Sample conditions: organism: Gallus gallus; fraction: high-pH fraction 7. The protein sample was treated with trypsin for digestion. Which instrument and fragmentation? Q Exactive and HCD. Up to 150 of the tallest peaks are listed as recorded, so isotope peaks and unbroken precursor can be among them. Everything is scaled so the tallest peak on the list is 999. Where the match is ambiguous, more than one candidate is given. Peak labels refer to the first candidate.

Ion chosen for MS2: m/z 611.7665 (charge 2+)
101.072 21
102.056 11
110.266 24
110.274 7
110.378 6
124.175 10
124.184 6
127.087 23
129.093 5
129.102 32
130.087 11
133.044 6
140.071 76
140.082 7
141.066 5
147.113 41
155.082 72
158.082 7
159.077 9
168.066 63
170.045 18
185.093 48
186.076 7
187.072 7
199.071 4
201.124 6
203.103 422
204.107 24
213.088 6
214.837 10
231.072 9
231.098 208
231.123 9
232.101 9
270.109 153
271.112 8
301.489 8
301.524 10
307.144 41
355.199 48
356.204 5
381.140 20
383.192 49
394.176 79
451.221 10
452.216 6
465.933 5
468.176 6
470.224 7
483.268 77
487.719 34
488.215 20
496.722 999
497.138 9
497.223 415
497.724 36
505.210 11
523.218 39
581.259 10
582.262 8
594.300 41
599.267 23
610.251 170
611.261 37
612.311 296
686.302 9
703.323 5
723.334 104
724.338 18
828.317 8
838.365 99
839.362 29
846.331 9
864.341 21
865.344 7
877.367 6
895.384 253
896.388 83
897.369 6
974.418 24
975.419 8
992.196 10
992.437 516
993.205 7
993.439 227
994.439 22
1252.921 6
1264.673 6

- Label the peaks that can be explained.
  147.113 -> y_1, 307.144 -> y_2, 394.176 -> y_3, 523.218 -> y_4, 723.334 -> y_6, 838.365 -> y_7, 895.384 -> y_8, 992.437 -> y_9, 496.722 -> y_9 2+, 231.098 -> b_2, 129.102 -> y_1-H2O, 130.087 -> y_1-NH3, 505.210 -> y_4-H2O, 877.367 -> y_8-H2O, 974.418 -> y_9-H2O, 487.719 -> y_9-H2O 2+, 213.088 -> b_2-H2O, 203.103 -> a_2, 127.087 -> int(PG-CO), 155.082 -> int(PG), 201.124 -> int(LS), 270.109 -> int(PGD), 383.192 -> int(PGDL), 470.224 -> int(PGDLS), 599.267 -> int(PGDLSE), 102.056 -> E immonium, 133.044 -> C(cam) immonium, 204.107 -> a_2 isotope, 232.101 -> b_2 isotope, 271.112 -> int(PGD) isotope, 497.223 -> y_9 2+ isotope, 497.724 -> y_9 2+ 2nd isotope, 724.338 -> y_6 isotope, 839.362 -> y_7 isotope, 896.388 -> y_8 isotope, 975.419 -> y_9-H2O isotope, 993.439 -> y_9 isotope, 994.439 -> y_9 2nd isotope

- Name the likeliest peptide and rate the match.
  TEPGDLSESC[+57.0215]K (secure)